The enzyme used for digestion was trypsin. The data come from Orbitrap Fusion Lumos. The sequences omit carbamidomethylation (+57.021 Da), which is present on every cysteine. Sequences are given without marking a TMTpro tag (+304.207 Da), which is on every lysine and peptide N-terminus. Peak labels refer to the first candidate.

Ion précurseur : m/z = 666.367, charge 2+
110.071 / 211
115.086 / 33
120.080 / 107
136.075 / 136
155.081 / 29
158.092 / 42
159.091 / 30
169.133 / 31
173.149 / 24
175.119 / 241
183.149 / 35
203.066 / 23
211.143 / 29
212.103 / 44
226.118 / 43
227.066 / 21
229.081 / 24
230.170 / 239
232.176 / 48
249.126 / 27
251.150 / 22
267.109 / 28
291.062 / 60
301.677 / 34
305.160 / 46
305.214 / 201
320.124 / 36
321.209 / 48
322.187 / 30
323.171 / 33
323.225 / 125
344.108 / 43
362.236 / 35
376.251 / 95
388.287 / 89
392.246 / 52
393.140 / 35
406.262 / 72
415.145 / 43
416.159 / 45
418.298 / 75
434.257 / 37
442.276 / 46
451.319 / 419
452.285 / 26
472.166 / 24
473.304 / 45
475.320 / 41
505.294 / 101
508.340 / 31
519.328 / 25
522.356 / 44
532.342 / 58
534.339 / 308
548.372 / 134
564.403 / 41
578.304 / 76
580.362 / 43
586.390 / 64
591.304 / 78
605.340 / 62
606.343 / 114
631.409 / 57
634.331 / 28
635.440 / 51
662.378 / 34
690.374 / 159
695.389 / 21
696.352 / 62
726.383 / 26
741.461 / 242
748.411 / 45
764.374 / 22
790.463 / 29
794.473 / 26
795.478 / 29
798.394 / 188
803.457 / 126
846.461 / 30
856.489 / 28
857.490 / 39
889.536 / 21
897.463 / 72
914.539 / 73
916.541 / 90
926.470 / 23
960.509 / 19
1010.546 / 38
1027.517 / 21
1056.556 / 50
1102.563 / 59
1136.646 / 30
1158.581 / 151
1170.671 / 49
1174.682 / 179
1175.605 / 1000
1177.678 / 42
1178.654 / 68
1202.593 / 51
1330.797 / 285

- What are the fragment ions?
  175.119: y1 +R | 322.187: y2 +F | 534.339: y4 +VL | 926.470: y7 +YND | 406.262: b1 +T | 798.394: b4 +YND | 897.463: b5 +V | 1010.546: b6 +L | 158.092: y1-NH3 | 305.160: y2-NH3 | 120.080: F immonium | 136.075: Y immonium | 305.214: cleaved tag

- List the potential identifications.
  #1 TYNDVLFR [95%]

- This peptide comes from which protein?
  Claudin domain-containing protein 1 (Cldnd1, Q9CQX5), residues 63 to 70.

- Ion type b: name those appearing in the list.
  b1, b4, b5 and b6.